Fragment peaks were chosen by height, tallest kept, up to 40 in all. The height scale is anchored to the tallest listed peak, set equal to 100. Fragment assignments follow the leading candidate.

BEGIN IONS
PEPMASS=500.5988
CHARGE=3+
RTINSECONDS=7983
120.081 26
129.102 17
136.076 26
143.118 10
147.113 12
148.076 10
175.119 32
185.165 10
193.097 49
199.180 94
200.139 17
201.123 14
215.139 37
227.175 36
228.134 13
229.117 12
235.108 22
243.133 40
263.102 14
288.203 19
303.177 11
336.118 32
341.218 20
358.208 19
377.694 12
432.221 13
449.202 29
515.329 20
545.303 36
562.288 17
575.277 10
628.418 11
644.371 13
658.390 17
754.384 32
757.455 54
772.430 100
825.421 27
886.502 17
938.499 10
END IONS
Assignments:
- y1 +K, 147.113
- y7, 754.384
- y7^2, 377.694
- y8 +A, 825.421
- y9 +L, 938.499
- b2 +(+57.02)-YD, 336.118
- b3 +I, 449.202
- b4 +L, 562.288
- y1-H2O, 129.102
- a1, 193.097
- imm. Y, 136.076
Best hit: (+57.02)-YDILLAGGQDHLK [more likely than not] / YD(+57.02)ILLAGGQDHLK [less likely]

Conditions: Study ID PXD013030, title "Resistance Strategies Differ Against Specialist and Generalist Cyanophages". The sample: organism: Synechococcus; treatment: cyanophage infection. Enzymatic digestion was performed using trypsin. Run on Q Exactive, fragmented with HCD.